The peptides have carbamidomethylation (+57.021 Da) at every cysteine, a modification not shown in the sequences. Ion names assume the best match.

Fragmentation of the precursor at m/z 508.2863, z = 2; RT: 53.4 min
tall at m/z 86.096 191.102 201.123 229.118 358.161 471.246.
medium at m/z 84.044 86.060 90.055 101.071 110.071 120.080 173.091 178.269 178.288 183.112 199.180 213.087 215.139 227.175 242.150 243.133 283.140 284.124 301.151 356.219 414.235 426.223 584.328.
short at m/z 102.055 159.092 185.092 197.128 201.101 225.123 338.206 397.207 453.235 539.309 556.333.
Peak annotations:
90.055 y1
191.102 y2
229.118 b2
358.161 b3
471.246 b4
584.328 b5
173.091 y2-H2O
301.151 y3-H2O
414.235 y4-H2O
453.235 b4-H2O
201.123 a2
556.333 a5
199.180 int(LL-CO)
215.139 int(LE-CO)
225.123 int(LE-H2O)
227.175 int(LL)
242.150 int(IQ)
243.133 int(LE)
338.206 int(LEL-H2O)
356.219 int(LEL)
84.044 immonium E-H2O
86.096 immonium L/I
101.071 immonium Q
102.055 immonium E
Call: DLELLIQTA (very strong, 99%)
PTMs: none | Chemical formula: C45H78N10O16 | Calculated mass: 1014.5597 Da | Explained intensity: 83% | Bonds covered: 6 of 8 | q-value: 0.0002 | Observed mass: 1014.558 Da | Peptide ends: one end was not made by the enzyme

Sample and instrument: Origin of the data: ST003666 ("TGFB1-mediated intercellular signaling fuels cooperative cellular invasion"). The sample comes from Homo sapiens. Sample details: material: conditioned medium; strain: follower subpopulation. Enzyme: trypsin. Run on Thermo Orbitrap Fusion Lumos Tribrid, fragmented with HCD.